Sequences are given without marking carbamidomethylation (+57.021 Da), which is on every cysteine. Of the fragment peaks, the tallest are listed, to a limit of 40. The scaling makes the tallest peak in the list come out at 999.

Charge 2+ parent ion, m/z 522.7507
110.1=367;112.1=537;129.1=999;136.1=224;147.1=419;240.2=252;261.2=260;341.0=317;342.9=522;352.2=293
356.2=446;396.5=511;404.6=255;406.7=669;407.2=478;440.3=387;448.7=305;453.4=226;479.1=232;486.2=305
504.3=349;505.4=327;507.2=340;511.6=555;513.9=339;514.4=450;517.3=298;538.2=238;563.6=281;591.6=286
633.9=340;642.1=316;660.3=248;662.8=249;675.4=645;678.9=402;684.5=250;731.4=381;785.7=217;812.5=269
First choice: MTHHVYEK (secure, 99%)
Modifications: none
Molecular formula: C46H69N13O13S
Mass error: +1.0 ppm
Share of listed intensity explained: 34%
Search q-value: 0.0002
From protein: Carbamoyltransferase (Nmar_0127, A9A1Q6)
Stretches of unproven order: M1-T2, V5-E7
Peak labels:
ion	m/z
imm H	110.1
y1-H2O	129.1
imm Y	136.1
y1	147.1
b3-H2O	352.2
y6(2+)	406.7
a4	479.1
b4	507.2
parent-H2O(2+)	513.9
y4	538.2
y5	675.4
y6	812.5

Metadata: Organism: Nitrosopumilus maritimus SCM1. Sample details: strain: SCM1; material: whole cells; medium: trace metal clean medium with 1 mM ammonia. The sample was digested using trypsin. Run on Orbitrap Fusion. The fragment scans are low resolution (about ±0.5 m/z).